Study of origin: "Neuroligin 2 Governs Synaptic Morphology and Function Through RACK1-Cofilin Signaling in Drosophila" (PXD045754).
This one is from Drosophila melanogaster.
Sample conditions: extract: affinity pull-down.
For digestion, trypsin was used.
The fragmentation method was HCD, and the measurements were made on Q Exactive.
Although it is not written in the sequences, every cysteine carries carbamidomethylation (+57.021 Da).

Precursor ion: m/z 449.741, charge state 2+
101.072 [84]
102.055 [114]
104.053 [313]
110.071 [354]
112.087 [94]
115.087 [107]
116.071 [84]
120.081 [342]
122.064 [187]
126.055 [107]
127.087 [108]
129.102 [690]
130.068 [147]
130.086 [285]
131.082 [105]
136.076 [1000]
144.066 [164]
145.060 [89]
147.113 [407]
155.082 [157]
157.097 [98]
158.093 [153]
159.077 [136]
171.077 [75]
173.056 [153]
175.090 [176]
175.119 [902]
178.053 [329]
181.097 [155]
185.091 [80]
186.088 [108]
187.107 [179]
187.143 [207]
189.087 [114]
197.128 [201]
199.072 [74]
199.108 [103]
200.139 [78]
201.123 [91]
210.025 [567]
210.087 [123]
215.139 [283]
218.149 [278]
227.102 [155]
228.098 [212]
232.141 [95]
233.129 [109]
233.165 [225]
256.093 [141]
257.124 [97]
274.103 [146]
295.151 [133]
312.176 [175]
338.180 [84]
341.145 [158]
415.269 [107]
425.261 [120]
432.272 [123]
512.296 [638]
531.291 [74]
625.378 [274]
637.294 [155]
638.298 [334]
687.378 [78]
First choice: DGTLSIHR 0.99
Mods: none | Formula: C37H63N13O13 | Calculated monoisotopic mass: 897.4668 Da | Stretches of unproven order: D1-G2
Peak labels: 110.071: imm H | 112.087: imm R-NH3 | 145.060: a2+ | 158.093: y1-NH3+ | 173.056: b2+ | 175.119: y1+ | 256.093: b3-H2O+ | 274.103: b3+ | 295.151: y2-NH3+ | 312.176: y2+ | 338.180: int. SIH | 425.261: y3+ | 512.296: y4+ | 625.378: y5+